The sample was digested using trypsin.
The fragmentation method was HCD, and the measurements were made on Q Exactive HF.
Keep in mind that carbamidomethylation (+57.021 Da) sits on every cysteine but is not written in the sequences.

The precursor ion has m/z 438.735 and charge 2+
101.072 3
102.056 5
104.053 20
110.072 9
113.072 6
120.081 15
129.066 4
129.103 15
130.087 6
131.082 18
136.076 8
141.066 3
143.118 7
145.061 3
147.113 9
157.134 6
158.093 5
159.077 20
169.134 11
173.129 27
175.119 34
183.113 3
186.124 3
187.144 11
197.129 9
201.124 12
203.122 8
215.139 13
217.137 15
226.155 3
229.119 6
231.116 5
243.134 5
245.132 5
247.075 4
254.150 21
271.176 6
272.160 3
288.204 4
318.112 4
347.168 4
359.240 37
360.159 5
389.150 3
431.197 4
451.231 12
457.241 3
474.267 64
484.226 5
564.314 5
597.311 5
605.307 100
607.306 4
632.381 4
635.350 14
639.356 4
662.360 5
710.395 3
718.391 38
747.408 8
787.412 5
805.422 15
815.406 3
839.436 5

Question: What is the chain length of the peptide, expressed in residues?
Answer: A total of 8 residues.

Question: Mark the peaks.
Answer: 605.307 is y5, 474.267 is y4, 718.391 is y6, 359.240 is y3, 175.119 is y1, 173.129 is internal-SL-CO, 254.150 is b3-H2O, 104.053 is imm M, 159.077 is b2, 131.082 is a2, 217.137 is internal-LM-CO, 805.422 is y7, 201.124 is internal-SL, 271.176 is y2-NH3, 360.159 is internal-LMD, 158.093 is y1-NH3, 245.132 is internal-LM, 787.412 is y7-H2O, 318.112 is internal-MDA, 247.075 is internal-MD, 431.197 is internal-LMDA, 288.204 is y2, 141.066 is b2-H2O, 183.113 is internal-SL-H2O, 272.160 is b3, 457.241 is y4-NH3

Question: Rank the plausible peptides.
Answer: ASLMDAIR (firm)
Apparently also in the isolation window: SGVMVELLHGDR, charge 3, m/z 438.23; its peaks: 145.061 is b2, 347.168 is y3, 484.226 is y4, 597.311 is y5, 710.395 is y6, 839.436 is y7